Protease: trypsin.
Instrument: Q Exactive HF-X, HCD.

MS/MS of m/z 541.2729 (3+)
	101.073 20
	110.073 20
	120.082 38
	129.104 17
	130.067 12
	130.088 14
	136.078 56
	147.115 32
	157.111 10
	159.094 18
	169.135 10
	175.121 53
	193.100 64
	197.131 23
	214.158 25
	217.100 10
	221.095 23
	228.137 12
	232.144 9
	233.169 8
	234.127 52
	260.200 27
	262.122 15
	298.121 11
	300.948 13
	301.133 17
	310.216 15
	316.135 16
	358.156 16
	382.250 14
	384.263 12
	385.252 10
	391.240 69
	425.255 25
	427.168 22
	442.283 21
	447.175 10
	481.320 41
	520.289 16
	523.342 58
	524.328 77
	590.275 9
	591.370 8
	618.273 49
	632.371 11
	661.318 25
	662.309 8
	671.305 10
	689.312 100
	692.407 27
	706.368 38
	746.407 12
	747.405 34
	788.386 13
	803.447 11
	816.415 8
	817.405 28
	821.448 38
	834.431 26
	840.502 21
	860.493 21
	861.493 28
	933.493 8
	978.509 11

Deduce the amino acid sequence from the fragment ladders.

The precursor at m/z 541.2729 with charge 3+ has a neutral mass of 1620.797 Da.

y series, read from the C-terminus, starting from water plus a proton (19.018):
y1 147.115: +128.097 = K
y2 260.200: +113.085 = L/I
y3 391.240: +131.040 = M
y4 520.289: +129.049 = E
y5 706.368: +186.079 = W
y6 834.431: +128.063 = Q
y7 933.493: +99.062 = V
Delta (MH+ - last y): 688.31 = an unresolved gap

The b-ion series, read from the N-terminus, with a start of 1.007 (one proton):
b2 301.133: +300.126 = a gap that could be H + Y, or N + W
b3 358.156: +57.023 = G
b5 618.273: +260.117 = a gap that could be L/I + M(+15.99), or P + Y
b6 689.312: +71.039 = A
b7 788.386: +99.074 = V

That gives [300.126 Da]G[260.117 Da]AVQWEMLK; these steps do not settle the rest. Mass does not tell L from I, so L stands for either.

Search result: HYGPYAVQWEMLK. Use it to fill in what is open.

HY accounts for the 300.126 gap (calc. 300.122).
PY accounts for the 260.117 gap (calc. 260.116).
Its calculated mass is 1620.776 Da, and the precursor gives 1620.797.

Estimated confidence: high, 99%
Fragment ions: 101.073: imm Q, 110.073: imm H, 129.104: y1-H2O, 130.088: y1-NH3, 136.078: imm Y, 147.115: y1, 159.094: imm W, 260.200: y2, 301.133: b2, 358.156: b3, 391.240: y3, 447.175: internal WEM, 520.289: y4, 590.275: a5, 618.273: b5, 661.318: a6, 671.305: b6-H2O, 689.312: b6, 706.368: y5, 788.386: b7, 816.415: y6-H2O, 817.405: y6-NH3, 834.431: y6, 933.493: y7